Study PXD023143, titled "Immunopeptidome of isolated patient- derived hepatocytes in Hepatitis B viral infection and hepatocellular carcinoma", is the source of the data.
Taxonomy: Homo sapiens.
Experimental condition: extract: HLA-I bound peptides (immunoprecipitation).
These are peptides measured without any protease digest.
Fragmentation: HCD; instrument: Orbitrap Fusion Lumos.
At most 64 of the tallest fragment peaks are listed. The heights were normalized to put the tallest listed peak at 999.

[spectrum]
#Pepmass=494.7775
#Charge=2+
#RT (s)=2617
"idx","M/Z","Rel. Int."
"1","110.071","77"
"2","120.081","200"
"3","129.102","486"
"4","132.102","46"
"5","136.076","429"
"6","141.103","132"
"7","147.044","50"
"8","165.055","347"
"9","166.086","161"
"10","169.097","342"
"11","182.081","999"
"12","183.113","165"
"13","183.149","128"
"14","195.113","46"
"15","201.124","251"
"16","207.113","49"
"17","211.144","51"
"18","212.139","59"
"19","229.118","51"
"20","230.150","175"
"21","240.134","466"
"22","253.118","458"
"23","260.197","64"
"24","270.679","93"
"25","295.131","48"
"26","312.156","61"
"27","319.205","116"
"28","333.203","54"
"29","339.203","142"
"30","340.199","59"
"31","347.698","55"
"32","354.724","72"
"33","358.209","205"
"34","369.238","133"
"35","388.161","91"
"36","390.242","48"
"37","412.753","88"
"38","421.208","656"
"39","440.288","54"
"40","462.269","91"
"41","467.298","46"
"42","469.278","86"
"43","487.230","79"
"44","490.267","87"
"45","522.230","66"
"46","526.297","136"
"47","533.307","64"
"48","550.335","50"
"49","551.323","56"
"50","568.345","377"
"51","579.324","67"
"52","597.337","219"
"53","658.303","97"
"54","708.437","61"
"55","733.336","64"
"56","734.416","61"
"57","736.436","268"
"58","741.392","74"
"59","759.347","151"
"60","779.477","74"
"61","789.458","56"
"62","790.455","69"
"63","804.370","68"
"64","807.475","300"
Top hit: TKQPIPAAY (very high, 99%)
Modifications: none
Chemical formula: C46H73N11O13
Precursor mass error: +1.5 ppm
Backbone bonds with an ion: 6 of 8
Source protein: Parafibromin (CDC73, Q6P1J9)
Observed mass: 987.540 Da
Stretches of unproven order: T1-K2, P4-I5
Fragment ions:
Y immonium: 136.076
PA-CO internal: 141.103
PA internal: 169.097
y1+: 182.081
PI-CO internal: 183.149
PI internal: 211.144
b2-H2O+: 212.139
b2+: 230.150
PAA internal: 240.134
y2+: 253.118
b6++: 333.203
QPI internal: 339.203
b3-H2O+: 340.199
b3+: 358.209
y4+: 421.208
KQPI internal: 467.298
b5-H2O+: 550.335
b5-NH3+: 551.323
b5+: 568.345
a7+: 708.437
b7+: 736.436
a8+: 779.477
b8-H2O+: 789.458
b8+: 807.475